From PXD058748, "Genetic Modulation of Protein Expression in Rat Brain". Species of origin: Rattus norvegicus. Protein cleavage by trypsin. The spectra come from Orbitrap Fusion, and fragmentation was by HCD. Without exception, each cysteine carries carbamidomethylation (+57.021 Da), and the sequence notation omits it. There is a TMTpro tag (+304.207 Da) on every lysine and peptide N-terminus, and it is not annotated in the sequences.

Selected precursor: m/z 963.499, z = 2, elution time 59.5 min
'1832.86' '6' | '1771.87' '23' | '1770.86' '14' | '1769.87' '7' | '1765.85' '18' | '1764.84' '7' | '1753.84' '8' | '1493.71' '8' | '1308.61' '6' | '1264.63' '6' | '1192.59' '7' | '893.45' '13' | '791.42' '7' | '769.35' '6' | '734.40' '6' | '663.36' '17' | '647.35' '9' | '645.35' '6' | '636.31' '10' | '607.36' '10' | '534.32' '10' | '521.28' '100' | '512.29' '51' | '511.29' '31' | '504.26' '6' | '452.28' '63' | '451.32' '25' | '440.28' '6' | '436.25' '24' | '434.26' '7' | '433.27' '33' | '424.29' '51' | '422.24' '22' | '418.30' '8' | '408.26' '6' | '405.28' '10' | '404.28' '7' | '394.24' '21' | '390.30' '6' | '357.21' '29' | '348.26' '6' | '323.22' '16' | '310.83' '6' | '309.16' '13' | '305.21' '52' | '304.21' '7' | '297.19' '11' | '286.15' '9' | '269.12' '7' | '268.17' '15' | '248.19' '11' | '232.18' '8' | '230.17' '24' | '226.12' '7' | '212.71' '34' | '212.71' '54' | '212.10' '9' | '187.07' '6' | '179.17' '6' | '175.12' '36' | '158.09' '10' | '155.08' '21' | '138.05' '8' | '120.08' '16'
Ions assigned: {"175.12": "y1 +R", "521.28": "y4 +AFQ", "636.31": "y5 +D", "893.45": "y8 +SAV", "1192.59": "y11 +GLE", "1493.71": "y14 +TEA", "433.27": "b1 +Q", "534.32": "b2 +T", "663.36": "b3 +E", "734.40": "b4 +A", "791.42": "b5 +G", "158.09": "y1-NH3", "286.15": "y2-NH3", "504.26": "y4-NH3", "645.35": "b3-H2O", "405.28": "a1", "120.08": "imm. F", "305.21": "cleaved tag"}
Potential peptides:
  QTEAGLESAVDAFQR (99%)
Mods: only the fixed ones; Elemental formula: C76[13C]7H133N21[15N]2O29; Calculated monoisotopic mass: 1924.9815 Da; Share of listed intensity explained: 32%; Backbone bonds with an ion: 9 of 14; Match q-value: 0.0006; From protein: Rhophilin-2 (Rhpn2, D4A8N7); Organism: Rattus norvegicus; Precursor neutral mass: 1924.983 Da; Residues the ladder does not order: L6-E7, S8-V10, A12-Q14